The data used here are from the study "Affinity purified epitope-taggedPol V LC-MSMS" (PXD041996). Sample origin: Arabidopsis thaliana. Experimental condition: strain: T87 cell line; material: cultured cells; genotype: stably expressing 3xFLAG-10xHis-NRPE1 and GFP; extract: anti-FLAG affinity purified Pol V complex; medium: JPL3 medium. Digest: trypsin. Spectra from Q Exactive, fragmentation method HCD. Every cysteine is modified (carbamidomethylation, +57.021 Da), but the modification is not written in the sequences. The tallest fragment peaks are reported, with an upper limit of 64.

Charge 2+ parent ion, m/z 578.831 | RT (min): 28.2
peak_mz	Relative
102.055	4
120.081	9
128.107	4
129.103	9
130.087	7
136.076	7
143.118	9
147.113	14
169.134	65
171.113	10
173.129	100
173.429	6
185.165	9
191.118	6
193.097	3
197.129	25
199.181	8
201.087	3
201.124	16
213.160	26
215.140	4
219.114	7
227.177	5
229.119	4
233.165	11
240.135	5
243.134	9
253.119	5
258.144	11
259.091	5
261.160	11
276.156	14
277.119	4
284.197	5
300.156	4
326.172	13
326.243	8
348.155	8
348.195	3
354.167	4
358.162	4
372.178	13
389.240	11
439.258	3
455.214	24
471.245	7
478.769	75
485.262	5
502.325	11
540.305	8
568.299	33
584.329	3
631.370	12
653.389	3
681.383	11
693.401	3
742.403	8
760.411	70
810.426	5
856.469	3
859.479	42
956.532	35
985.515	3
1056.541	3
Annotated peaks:
102.06	immonium E
129.10	y(1)-H2O
130.09	y(1)-NH3
147.11	y(1)
169.13	internal PV-CO
173.13	a(2)
197.13	internal PV
199.18	internal LI-CO
201.12	b(2)
215.14	internal EL-CO
227.18	internal LI
229.12	internal VE
243.13	internal EL
258.14	y(2)-H2O
259.09	internal EE
276.16	y(2)
326.17	internal PVE
354.17	internal EEL-H2O
358.16	internal VEE
372.18	internal EEL
389.24	y(3)
439.26	internal IPVE
455.21	internal PVEE
471.25	internal VEEL
478.77	y(8)++
485.26	internal EELI
502.33	y(4)
568.30	internal PVEEL
631.37	y(5)
681.38	internal PVEELI
742.40	y(6)-H2O
760.41	y(6)
859.48	y(7)
956.53	y(8)
Candidate peptides:
1. SIPVEELIEK, confident
Elemental formula: C52H89N11O18 | Bonds covered: 8 of 9 | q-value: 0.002 | Termini: one end was not made by the enzyme | Order not fixed by the main ion series: S1-I2